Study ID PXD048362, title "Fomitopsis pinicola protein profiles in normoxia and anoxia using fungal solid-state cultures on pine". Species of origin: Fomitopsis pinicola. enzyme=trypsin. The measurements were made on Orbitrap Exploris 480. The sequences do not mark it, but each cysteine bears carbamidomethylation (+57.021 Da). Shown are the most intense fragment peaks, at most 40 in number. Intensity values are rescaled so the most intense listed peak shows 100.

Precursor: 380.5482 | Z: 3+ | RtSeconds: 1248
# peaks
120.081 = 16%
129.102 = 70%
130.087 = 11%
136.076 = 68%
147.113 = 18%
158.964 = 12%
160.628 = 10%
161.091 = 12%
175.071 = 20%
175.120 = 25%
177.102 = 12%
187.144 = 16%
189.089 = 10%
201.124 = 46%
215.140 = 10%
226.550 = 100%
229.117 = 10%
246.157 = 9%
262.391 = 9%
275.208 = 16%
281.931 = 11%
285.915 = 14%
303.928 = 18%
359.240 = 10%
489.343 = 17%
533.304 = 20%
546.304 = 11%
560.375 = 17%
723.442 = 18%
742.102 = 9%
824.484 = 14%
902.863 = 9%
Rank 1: LDSTYATLKK (near certain, 99%)
Precursor error: -0.5 ppm
Intensity explained: 46%
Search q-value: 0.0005
Residues whose order the peaks leave open: L1-D2, T7-L8
Ions assigned: 129.102 y1-H2O | 130.087 y1-NH3 | 136.076 immonium Y | 147.113 y1 | 201.124 a2 | 229.117 b2 | 275.208 y2 | 489.343 y4 | 560.375 y5 | 723.442 y6 | 824.484 y7